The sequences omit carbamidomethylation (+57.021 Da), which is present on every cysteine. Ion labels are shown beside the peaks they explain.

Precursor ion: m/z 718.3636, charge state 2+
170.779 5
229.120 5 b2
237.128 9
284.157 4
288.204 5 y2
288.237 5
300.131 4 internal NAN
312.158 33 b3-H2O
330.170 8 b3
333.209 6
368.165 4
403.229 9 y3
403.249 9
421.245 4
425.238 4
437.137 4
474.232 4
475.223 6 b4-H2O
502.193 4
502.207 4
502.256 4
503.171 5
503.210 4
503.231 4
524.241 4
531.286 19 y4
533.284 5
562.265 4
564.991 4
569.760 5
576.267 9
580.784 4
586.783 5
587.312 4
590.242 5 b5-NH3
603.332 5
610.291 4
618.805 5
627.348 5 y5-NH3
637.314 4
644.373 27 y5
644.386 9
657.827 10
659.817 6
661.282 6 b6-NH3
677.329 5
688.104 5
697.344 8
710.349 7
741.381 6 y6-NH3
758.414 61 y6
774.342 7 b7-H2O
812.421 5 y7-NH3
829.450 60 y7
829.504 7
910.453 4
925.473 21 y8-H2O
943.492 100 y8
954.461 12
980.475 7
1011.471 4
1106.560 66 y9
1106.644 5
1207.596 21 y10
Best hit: DLTYNANLQDLR
Est. probability: 0.50
Competing matches: DITYNANLQDLR, probability 0.50

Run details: For digestion, trypsin was used. The mass spectrometer was timsTOF Pro.